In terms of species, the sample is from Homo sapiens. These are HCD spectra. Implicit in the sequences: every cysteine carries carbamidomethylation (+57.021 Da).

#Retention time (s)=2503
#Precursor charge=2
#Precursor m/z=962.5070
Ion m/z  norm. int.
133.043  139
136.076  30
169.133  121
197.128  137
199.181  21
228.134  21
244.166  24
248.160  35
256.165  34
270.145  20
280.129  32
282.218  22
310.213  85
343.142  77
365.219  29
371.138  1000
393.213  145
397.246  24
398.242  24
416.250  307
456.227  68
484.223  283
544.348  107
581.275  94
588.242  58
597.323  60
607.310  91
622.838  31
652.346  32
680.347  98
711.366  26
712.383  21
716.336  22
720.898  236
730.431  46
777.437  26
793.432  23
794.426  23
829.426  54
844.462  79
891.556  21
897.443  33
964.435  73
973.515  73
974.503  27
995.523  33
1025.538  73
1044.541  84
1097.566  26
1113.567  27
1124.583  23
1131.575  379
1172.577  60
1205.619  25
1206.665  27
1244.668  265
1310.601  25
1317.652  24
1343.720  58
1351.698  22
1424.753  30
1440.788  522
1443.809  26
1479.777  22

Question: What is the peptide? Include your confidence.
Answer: [-17.0265]-QVCLPVISAENWKPATK (prob. 99%)

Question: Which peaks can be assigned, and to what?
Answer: 133.043 imm. C(cam), 169.133 PV-CO internal, 197.128 PV internal, 248.160 y2, 270.145 PAT internal, 310.213 LPV internal, 343.142 a3, 371.138 b3, 397.246 PVIS internal, 398.242 y4-H2O, 416.250 y4, 456.227 a4, 484.223 b4, 544.348 y5, 581.275 b5, 597.323 PVISAE internal, 622.838 y11^2+, 652.346 a6, 680.347 b6, 712.383 y13-NH3^2+, 720.898 y13^2+, 730.431 y6, 777.437 y14^2+, 793.432 b7, 844.462 y7, 973.515 y8, 1044.541 y9, 1113.567 y10-H2O, 1131.575 y10, 1244.668 y11, 1343.720 y12, 1440.788 y13

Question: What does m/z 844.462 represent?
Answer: The ion y7 accounts for m/z 844.462: the last 7 residues (NWKPATK), charge 1+.

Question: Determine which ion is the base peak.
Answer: That's b3 at m/z 371.138, in other words the first 3 residues (QVC), charge 1+.